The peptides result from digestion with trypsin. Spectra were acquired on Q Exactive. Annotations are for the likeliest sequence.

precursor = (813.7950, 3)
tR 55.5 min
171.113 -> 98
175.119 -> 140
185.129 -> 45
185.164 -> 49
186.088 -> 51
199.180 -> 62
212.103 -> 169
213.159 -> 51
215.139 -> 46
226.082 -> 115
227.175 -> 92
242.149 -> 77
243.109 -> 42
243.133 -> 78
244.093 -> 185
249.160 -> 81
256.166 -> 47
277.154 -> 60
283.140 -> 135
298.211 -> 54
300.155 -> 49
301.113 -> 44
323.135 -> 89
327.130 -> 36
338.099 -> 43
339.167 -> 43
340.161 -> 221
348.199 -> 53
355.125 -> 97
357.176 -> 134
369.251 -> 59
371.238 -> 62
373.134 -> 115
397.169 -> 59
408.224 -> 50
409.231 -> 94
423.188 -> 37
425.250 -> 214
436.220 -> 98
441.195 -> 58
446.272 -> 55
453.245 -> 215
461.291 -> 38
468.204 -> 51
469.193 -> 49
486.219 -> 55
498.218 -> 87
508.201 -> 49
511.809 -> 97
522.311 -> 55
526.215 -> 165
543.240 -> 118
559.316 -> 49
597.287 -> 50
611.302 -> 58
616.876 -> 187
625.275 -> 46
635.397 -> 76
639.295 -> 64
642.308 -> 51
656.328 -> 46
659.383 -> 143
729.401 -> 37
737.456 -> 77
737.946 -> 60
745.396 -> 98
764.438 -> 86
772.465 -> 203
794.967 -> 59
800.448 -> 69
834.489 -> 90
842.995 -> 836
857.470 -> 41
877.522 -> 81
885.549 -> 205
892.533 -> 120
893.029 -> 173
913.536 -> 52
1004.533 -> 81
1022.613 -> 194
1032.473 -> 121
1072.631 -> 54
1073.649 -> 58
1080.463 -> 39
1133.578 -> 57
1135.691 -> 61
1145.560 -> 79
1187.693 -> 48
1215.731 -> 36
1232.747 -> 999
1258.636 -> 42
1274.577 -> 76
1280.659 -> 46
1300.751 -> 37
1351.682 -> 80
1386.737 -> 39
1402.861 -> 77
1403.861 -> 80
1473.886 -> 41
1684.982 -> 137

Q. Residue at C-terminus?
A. It is arginine (R).

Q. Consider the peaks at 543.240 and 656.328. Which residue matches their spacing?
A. The two peaks differ by 113.088; this matches leucine or isoleucine (L/I), residue mass 113.084.

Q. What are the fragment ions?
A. y1 at 175.119, y4 at 446.272, y6 at 659.383, y7 at 772.465, y8 at 885.549, y9 at 1022.613, y9 2+ at 511.809, y10 at 1135.691, y11 at 1232.747, y11 2+ at 616.876, y13 at 1402.861, y14 at 1473.886, y16 at 1684.982, y16 2+ at 842.995, y17 2+ at 892.533, b2 at 171.113, b3 at 300.155, b5 at 543.240, b6 at 656.328, y16-NH3 2+ at 834.489, b4-NH3 at 397.169, b5-NH3 at 526.215, b6-NH3 at 639.295, internal LV-CO at 185.164, internal NA at 186.088, internal LI-CO at 199.180, internal PN at 212.103, internal LV at 213.159, internal IE-CO at 215.139, internal EN-H2O at 226.082, internal LI at 227.175, internal AGL at 242.149, internal NAG at 243.109, internal IE at 243.133, internal EN at 244.093, internal PNA at 283.140, internal IEN-H2O at 339.167, internal PNAG at 340.161, internal ENE-H2O at 355.125, internal IEN at 357.176, internal ENE at 373.134, internal PNAGL at 453.245, internal IENE at 486.219, y17 2+ M+1 at 893.029, y13 M+1 at 1403.861

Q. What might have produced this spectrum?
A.
- GIENELVPNAGLPLHLINVTGLR: 99%

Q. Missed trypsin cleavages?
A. Missed sites: 0.